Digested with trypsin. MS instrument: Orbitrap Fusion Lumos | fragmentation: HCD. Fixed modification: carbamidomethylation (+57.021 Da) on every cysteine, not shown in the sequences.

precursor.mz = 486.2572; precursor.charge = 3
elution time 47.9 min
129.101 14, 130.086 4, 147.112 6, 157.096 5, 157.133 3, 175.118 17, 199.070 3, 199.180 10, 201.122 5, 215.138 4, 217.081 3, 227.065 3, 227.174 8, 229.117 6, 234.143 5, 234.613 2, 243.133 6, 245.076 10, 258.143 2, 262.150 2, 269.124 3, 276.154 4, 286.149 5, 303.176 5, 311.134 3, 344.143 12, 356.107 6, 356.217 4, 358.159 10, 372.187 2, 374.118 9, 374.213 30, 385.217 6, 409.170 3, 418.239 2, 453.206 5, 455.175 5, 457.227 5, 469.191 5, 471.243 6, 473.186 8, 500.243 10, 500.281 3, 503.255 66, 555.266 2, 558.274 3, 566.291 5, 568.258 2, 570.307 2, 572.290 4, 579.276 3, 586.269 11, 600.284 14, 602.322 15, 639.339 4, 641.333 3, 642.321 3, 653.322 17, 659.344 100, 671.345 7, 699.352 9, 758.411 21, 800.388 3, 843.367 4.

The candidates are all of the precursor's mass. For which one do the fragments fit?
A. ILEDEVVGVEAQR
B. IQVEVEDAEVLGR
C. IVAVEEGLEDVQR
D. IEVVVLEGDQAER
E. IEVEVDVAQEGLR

Option A: ILEDEVVGVEAQR.

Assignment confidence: near certain
Annotated peaks:
internal VG-CO 129.101
internal VG 157.096
y1 175.118
a2 199.180
internal EV-CO 201.122
internal LE-CO 215.138
internal ED-CO 217.081
internal ED-H2O 227.065
b2 227.174
internal EV 229.117
internal LE 243.133
internal ED 245.076
y2-NH3 286.149
y2 303.176
internal DEV 344.143
internal EDE-H2O 356.107
b3 356.217
internal LED 358.159
internal EDE 374.118
y3 374.213
b4 471.243
internal EDEV 473.186
y4 503.255
a5 572.290
b5 600.284
y5 602.322
y6-H2O 641.333
y6-NH3 642.321
y6 659.344
b6 699.352
y7 758.411